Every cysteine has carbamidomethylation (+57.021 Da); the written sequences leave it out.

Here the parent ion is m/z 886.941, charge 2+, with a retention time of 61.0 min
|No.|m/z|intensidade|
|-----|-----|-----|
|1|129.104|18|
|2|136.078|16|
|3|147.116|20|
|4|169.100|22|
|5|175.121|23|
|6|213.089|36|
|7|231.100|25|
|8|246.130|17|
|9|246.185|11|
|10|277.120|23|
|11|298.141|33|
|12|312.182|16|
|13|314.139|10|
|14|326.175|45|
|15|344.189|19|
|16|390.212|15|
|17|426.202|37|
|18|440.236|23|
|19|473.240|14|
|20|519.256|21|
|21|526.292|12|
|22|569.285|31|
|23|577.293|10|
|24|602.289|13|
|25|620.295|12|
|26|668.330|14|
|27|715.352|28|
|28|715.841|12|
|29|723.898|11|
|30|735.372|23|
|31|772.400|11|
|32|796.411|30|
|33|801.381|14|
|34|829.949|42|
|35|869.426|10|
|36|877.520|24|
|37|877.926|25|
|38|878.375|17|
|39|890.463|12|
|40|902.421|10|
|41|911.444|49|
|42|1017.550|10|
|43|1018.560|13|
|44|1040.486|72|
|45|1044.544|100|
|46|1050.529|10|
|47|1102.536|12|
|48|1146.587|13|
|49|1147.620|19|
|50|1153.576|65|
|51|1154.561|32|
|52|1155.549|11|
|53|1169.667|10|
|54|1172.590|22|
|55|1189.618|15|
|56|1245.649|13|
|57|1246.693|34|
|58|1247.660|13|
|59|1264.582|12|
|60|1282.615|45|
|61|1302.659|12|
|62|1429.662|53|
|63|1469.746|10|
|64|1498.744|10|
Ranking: {"ETIFELEDQVEQHR": 0.99}
Molecular formula: C76H117N21O28; Theoretical neutral mass: 1771.8377 Da; Intensity explained: 46%; Cleavages seen: 11 of 13; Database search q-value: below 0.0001; From protein: Cytospin-B (SPECC1, Q5M775); Neutral mass: 1771.867 Da; Residues whose order the peaks leave open: E1-T2, Q9-V10
Matched peaks: 1040.49: y8; 1153.58: y9; 1429.66: y11; 911.44: y7; 1282.62: y10; 326.18: b3-H2O; 213.09: b2-H2O; 569.29: y4; 796.41: y6; 715.35: y11^2; 231.10: b2; 877.93: precursor-H2O^2; 277.12: FE internal; 175.12: y1; 440.24: y3; 344.19: b3; 312.18: y2; 473.24: b4-H2O; 602.29: b5-H2O; 1264.58: y10-H2O; 620.30: b5; 577.29: y9^2

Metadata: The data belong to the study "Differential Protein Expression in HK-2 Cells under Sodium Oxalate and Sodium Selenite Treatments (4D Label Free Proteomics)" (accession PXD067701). Taxonomy: Homo sapiens. Digestion enzyme: trypsin. Mass spectrometer Q Exactive, fragmentation HCD.